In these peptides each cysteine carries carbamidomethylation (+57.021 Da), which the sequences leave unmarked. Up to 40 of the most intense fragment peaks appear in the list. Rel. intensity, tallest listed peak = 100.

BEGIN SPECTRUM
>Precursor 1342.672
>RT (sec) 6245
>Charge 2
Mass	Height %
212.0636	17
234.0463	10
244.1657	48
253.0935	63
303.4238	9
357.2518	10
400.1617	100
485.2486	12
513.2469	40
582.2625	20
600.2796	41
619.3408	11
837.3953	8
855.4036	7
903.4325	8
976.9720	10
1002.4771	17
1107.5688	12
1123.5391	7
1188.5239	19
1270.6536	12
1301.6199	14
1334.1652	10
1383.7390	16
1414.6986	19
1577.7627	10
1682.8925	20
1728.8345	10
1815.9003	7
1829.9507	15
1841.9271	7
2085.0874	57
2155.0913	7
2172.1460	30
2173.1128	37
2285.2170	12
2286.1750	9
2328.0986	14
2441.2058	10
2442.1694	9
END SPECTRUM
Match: DHFISPSAFGEILYNNFLFDIPK
Certainty: 99%
Molecular formula: C129H182N28O35
Calculated mass: 2683.3322 Da
Explained intensity: 81%
Bonds covered: 15 of 22
Protein: Activating signal cointegrator 1 complex subunit 2 (ASCC2, Q9H1I8)
Location: 138-160
Order taken from the database: D1-H2, P6-A8, G10-E11, F19-D20, P22-K23
Marked peaks:
m/z 400.1617: b3
m/z 253.0935: b2
m/z 2085.0874: y18
m/z 244.1657: y2
m/z 600.2796: b5
m/z 513.2469: b4
m/z 582.2625: b5-H2O
m/z 1682.8925: y14
m/z 1414.6986: b13
m/z 1188.5239: b11
m/z 1002.4771: b9
m/z 1383.7390: y11
m/z 1829.9507: y15
m/z 1301.6199: b12
m/z 2328.0986: b20
m/z 2285.2170: y20
m/z 1270.6536: y10
m/z 1107.5688: y9
m/z 485.2486: a4
m/z 619.3408: y5
m/z 2441.2058: b21
m/z 976.9720: b17^2+
m/z 1577.7627: b14
m/z 1334.1652: precursor-NH3^2+
m/z 357.2518: y3
m/z 903.4325: b16^2+
m/z 837.3953: b8-H2O
m/z 855.4036: b8
m/z 2155.0913: y19-NH3

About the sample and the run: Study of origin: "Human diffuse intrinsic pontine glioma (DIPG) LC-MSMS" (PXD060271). Organism(s): Homo sapiens. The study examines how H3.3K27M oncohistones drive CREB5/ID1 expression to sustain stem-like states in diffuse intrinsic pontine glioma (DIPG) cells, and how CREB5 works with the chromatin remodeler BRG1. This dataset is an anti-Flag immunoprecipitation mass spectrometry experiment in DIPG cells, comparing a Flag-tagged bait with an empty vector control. Experimental condition: material: cells; extract: anti-Flag immunoprecipitation. Digestion enzyme: trypsin. Peptides were fragmented with HCD and the spectra were recorded on Q Exactive HF.